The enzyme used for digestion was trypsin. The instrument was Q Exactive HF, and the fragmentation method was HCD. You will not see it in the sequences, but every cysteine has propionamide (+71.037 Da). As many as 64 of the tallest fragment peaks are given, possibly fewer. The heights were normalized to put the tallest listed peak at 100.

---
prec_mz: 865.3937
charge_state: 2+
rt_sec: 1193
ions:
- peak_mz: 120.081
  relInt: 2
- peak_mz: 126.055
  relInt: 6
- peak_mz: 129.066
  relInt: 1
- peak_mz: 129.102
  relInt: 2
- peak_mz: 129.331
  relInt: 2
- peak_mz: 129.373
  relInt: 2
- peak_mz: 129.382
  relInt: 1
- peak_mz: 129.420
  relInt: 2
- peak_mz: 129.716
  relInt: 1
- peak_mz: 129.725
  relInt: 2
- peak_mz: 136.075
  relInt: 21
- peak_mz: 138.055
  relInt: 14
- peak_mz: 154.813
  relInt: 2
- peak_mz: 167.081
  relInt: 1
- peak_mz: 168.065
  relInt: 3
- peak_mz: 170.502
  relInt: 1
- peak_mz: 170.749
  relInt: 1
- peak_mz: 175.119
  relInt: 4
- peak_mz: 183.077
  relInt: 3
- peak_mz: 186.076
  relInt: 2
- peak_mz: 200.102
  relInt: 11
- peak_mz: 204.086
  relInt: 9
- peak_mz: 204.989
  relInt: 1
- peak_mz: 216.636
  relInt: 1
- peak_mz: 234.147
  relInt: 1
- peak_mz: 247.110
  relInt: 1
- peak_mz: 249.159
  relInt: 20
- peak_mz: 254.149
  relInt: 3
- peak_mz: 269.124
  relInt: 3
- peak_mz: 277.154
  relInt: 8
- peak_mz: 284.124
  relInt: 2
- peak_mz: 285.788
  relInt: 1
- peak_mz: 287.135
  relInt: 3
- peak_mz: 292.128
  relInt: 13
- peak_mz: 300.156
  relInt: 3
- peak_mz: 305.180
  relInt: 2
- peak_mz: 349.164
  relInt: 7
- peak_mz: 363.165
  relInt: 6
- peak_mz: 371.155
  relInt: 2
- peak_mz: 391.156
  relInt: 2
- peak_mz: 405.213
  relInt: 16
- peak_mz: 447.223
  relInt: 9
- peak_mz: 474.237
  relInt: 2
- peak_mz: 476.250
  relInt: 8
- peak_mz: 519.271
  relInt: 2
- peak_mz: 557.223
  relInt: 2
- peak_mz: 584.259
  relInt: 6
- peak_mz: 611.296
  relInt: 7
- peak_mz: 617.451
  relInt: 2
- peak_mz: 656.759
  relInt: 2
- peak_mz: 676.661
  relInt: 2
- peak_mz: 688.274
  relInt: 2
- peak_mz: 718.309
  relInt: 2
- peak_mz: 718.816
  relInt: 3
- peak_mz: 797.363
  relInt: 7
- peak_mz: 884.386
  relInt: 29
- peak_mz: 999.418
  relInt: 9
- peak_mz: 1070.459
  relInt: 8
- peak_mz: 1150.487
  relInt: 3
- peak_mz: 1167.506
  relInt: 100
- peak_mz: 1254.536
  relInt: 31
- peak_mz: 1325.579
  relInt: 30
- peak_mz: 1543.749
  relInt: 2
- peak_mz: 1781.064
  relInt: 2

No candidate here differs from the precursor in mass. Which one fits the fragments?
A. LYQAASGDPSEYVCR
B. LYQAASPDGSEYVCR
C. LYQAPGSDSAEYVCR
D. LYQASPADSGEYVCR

LYQASPADSGEYVCR, choice D. The b and y ions that match come to 8 for A, 10 for B, 8 for C and 14 for D.

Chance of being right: 0.99
Peak labels: y1 +R (175.12), y2 +C (349.16), y4 +YV (611.30), y6 +GE (797.36), y7 +S (884.39), y8 +D (999.42), y9 +A (1070.46), y10 +P (1167.51), y10++ (584.26), y11 +S (1254.54), y12 +A (1325.58), b2 +LY (277.15), b3 +Q (405.21), b4 +A (476.25), y10-NH3 (1150.49), y13-H2O++ (718.31), y13-NH3++ (718.82), a2 (249.16), int. QA (200.10), int. QAS-H2O (269.12), int. PAD (284.12), int. QAS (287.14), int. YQ (292.13), int. YQA (363.17), int. SPAD (371.16), int. PADSGE (557.22), imm(Y) (136.08)